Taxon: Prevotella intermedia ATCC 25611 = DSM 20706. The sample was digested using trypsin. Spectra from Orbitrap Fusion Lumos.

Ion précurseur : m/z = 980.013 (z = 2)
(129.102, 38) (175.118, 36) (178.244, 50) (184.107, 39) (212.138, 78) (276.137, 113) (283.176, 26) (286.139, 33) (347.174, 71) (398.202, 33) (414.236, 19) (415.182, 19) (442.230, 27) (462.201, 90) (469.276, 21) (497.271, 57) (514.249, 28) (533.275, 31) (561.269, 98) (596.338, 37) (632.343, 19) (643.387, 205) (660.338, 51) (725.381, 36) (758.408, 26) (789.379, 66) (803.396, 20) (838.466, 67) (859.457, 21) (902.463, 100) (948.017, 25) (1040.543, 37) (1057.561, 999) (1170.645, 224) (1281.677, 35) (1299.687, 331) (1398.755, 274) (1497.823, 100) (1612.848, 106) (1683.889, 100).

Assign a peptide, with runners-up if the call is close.
M[Oxidation]KADVVEIPTTDVQLGAR 99%

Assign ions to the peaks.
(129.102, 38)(n/a) (175.118, 36)(y1) (178.244, 50)(n/a) (184.107, 39)(n/a) (212.138, 78)(b2-CH4SO) (276.137, 113)(b2) (283.176, 26)(b3-CH4SO) (286.139, 33)(int. ADV) (347.174, 71)(b3) (398.202, 33)(b4-CH4SO) (414.236, 19)(int. KADV) (415.182, 19)(int. PTTD) (442.230, 27)(n/a) (462.201, 90)(b4) (469.276, 21)(n/a) (497.271, 57)(b5-CH4SO) (514.249, 28)(int. PTTDV) (533.275, 31)(a5) (561.269, 98)(b5) (596.338, 37)(b6-CH4SO) (632.343, 19)(a6) (643.387, 205)(y6) (660.338, 51)(b6) (725.381, 36)(b7-CH4SO) (758.408, 26)(y7) (789.379, 66)(b7) (803.396, 20)(n/a) (838.466, 67)(b8-CH4SO) (859.457, 21)(y8) (902.463, 100)(b8) (948.017, 25)(p-CH4SO²⁺) (1040.543, 37)(y10-NH3) (1057.561, 999)(y10) (1170.645, 224)(y11) (1281.677, 35)(y12-H2O) (1299.687, 331)(y12) (1398.755, 274)(y13) (1497.823, 100)(y14) (1612.848, 106)(y15) (1683.889, 100)(y16).

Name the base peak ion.
Peak m/z 1057.561 -> y10: the last 10 residues (PTTDVQLGAR), charge 1+.